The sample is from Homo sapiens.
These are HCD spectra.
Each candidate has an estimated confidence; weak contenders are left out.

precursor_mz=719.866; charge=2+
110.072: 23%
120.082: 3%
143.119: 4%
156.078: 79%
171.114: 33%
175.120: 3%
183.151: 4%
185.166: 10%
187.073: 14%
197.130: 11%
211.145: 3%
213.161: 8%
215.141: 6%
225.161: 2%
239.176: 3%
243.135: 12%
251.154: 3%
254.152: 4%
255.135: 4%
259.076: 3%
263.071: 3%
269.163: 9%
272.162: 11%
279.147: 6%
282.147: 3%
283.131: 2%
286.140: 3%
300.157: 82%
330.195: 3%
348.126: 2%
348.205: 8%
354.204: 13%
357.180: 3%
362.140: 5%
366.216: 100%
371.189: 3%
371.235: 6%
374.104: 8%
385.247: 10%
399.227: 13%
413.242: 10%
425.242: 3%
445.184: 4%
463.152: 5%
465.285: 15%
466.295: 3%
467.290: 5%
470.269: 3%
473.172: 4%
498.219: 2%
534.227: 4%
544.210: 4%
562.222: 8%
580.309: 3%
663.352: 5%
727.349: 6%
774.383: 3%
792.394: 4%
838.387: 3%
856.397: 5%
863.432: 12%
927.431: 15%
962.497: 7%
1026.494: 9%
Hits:
1) IGEIVAEM[Oxidation]DVPLH - fairly high, 90%
PTMs: oxidation on M8
Calculated monoisotopic mass: 1437.7174 Da
Protein match: Phytanoyl-CoA dioxygenase domain-containing protein 1 (PHYHD1, Q5SRE7)
Protein positions: 36-48
Measured neutral mass: 1437.717 Da
Ion assignments:
110.072: 23% "Imm-H"
120.082: 3% "?"
143.119: 4% "a2"
156.078: 79% "y1"
171.114: 33% "b2"
175.120: 3% "?"
183.151: 4% "internal-PL-CO"
185.166: 10% "internal-IV-CO"
187.073: 14% "internal-GE"
197.130: 11% "internal-VP"
211.145: 3% "internal-PL"
213.161: 8% "internal-IV"
215.141: 6% "internal-EI-CO"
225.161: 2% "?"
239.176: 3% "?"
243.135: 12% "internal-EI"
251.154: 3% "y2-H2O"
254.152: 4% "?"
255.135: 4% "?"
259.076: 3% "?"
263.071: 3% "internal-M[Oxidation]D"
269.163: 9% "y2"
272.162: 11% "a3"
279.147: 6% "?"
282.147: 3% "b3-H2O"
283.131: 2% "?"
286.140: 3% "?"
300.157: 82% "b3"
330.195: 3% "?"
348.126: 2% "internal-AEM[Oxidation]"
348.205: 8% "y3-H2O"
354.204: 13% "?"
357.180: 3% "?"
362.140: 5% "internal-M[Oxidation]DV"
366.216: 100% "y3"
371.189: 3% "?"
371.235: 6% "?"
374.104: 8% "?"
385.247: 10% "a4"
399.227: 13% "internal-GEIV"
413.242: 10% "b4"
425.242: 3% "internal-DVPL"
445.184: 4% "?"
463.152: 5% "internal-AEM[Oxidation]D"
465.285: 15% "y4"
466.295: 3% "?"
467.290: 5% "?"
470.269: 3% "?"
473.172: 4% "?"
498.219: 2% "?"
534.227: 4% "?"
544.210: 4% "?"
562.222: 8% "?"
580.309: 3% "y5"
663.352: 5% "y6-CH4SO"
727.349: 6% "y6"
774.383: 3% "?"
792.394: 4% "y7-CH4SO"
838.387: 3% "y7-H2O"
856.397: 5% "y7"
863.432: 12% "y8-CH4SO"
927.431: 15% "y8"
962.497: 7% "y9-CH4SO"
1026.494: 9% "y9"